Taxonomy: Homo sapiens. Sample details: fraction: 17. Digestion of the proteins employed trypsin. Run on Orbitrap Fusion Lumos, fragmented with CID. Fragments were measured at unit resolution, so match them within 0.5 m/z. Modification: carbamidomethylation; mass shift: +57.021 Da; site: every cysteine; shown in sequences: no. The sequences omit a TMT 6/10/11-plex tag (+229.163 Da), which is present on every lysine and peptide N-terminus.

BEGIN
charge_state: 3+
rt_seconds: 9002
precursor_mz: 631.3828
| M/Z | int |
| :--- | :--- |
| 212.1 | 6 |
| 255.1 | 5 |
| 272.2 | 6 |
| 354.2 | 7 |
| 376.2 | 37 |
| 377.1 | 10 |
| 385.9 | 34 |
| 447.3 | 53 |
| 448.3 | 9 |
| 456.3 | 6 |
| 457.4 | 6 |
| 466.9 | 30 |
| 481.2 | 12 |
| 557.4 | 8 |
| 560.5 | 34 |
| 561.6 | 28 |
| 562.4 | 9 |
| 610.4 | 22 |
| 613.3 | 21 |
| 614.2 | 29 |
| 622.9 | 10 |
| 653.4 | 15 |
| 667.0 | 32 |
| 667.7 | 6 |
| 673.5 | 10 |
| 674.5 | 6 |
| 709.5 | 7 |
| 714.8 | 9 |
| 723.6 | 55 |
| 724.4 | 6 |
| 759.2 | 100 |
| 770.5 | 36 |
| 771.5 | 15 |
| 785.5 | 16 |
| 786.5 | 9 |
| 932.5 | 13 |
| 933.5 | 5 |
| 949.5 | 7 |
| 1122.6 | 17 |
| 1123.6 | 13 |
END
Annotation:
376.2 y1 +K
447.3 y2 +A
560.5 y3 +I
673.5 y4 +I
770.5 y5 +P
385.9 y5²⁺
481.2 y6²⁺ +W(+3.99)
456.3 b2 +IL
557.4 b3 +T
785.5 b5 +DI
932.5 b6 +M(+15.99)
466.9 b6²⁺
1122.6 b7 +W(+3.99)
610.4 b8²⁺ +P
667.0 b9²⁺ +I
723.6 b10²⁺ +I
759.2 b11²⁺ +A
377.1 y1 isotope
448.3 y2 isotope
771.5 y5 isotope
786.5 b5 isotope
933.5 b6 isotope
1123.6 b7 isotope
Call: ILTDIM(+15.99)W(+3.99)PIIAK
Certainty: 90%
Modifications: oxidation on M6 and oxidation to kynurenine on W7 | Molecular formula: C83[13C]8H152N16[15N]2O22S | Calculated mass: 1891.1258 Da | Mass error: +0.4 ppm | Protein match: Bifunctional coenzyme A synthase (COASY, Q13057) | Location: 439-450 | Taxon: Homo sapiens | Stretches of unproven order: I1-L2, D4-I5